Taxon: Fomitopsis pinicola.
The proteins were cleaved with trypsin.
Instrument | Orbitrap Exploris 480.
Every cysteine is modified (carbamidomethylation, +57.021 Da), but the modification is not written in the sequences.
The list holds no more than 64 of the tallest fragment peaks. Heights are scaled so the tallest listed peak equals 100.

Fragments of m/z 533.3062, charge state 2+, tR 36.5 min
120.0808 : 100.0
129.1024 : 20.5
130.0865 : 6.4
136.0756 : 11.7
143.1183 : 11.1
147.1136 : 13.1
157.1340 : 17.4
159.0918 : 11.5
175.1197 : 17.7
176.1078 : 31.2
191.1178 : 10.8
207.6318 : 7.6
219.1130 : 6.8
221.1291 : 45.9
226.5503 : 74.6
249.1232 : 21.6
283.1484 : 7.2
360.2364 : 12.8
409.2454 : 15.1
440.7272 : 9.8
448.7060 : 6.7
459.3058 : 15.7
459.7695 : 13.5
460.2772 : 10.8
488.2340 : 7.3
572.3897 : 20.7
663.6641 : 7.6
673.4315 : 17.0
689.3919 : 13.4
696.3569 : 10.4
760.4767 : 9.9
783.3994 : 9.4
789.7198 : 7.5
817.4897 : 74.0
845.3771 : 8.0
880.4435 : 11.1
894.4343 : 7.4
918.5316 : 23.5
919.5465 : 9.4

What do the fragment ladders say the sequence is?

The precursor sits at m/z 533.3062 with charge 2+, so the neutral mass is 1064.598 Da.

y ions, from the C-terminus, starting at water plus a proton (19.018):
y1 147.1136: +128.0958 = K
y3 360.2364: +213.1228 = tentatively G + R, or N + V, order unknown
y4 459.3058: +99.0694 = V
y5 572.3897: +113.0839 = L/I
y6 673.4315: +101.0418 = T
y7 760.4767: +87.0452 = S
y8 817.4897: +57.0130 = G
y9 918.5316: +101.0419 = T
MH+ - last y ion: 147.07 = F

Sequence with mass gaps: FTGSTLV<213.1228>K. Leu and Ile weigh the same, so both are written L.

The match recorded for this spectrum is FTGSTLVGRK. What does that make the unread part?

GR weighs 213.123, for the gap of 213.1228.
The whole peptide comes to 1064.598 Da, against 1064.598 measured.

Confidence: 99%
Fragment annotation:
y1 +K	147.1136
y3 +GR	360.2364
y4 +V	459.3058
y5 +L	572.3897
y6 +T	673.4315
y7 +S	760.4767
y8 +G	817.4897
y8++	409.2454
y9 +T	918.5316
y9++	459.7695
b2 +FT	249.1232
y1-H2O	129.1024
y1-NH3	130.0865
a2	221.1291
Imm-F	120.0808